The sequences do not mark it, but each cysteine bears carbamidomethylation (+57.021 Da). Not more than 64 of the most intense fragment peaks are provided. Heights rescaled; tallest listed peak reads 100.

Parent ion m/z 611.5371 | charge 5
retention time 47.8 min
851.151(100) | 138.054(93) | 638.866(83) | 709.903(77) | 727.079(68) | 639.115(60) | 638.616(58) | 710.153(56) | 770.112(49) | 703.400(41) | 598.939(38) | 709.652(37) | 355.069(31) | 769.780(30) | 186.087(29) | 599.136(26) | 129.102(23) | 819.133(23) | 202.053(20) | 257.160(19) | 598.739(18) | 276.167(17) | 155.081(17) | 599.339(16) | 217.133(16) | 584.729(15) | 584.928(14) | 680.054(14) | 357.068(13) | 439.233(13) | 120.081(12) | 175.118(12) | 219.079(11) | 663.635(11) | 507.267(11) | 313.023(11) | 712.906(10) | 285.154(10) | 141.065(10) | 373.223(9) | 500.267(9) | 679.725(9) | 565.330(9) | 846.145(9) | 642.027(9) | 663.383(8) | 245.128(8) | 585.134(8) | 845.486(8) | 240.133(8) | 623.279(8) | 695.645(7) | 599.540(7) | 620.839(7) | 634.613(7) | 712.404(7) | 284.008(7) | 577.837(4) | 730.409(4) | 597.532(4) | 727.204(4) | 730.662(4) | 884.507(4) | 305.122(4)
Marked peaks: y1 at 175.118, y8^2 at 500.267, y10^2 at 620.839, y12^2 at 712.906, y14^3 at 565.330, y16^3 at 642.027, y17^3 at 679.725, y18^3 at 703.400, y19^3 at 727.079, y20^3 at 769.780, y22^3 at 851.151, b2 at 219.079, b2-CH4SO at 155.081, precursor-CH4SO^5 at 598.739, int(GGA) at 186.087, int(GGAV) at 285.154, int(PFK) at 373.223, immonium F at 120.081, precursor-CH4SO^5 M+1 at 598.939, precursor-CH4SO^5 M+2 at 599.136, precursor-CH4SO^5 M+3 at 599.339, y17^3 M+1 at 680.054, y20^3 M+1 at 770.112
Candidates, best first:
#1 AM(+15.99)GGAVPFKAALTERLALIQPSREQVQR (prob. 90%)
Chemical formula: C133H225N41O39S
Monoisotopic mass: 3052.6604 Da
Explained intensity: 40%
Protein match: Phosphoserine phosphatase (PSPH, P78330)
Protein's organism: Homo sapiens
Precursor neutral mass: 3052.649 Da
Residues the ladder does not order: A1-M2, G3-V6, P7-F8, T13-E14, R15-L16, A17-L18, I19-Q20, P21-Q27

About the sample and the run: The sample was prepared from Homo sapiens. The digestion used trypsin. Ion dissociation was performed by HCD.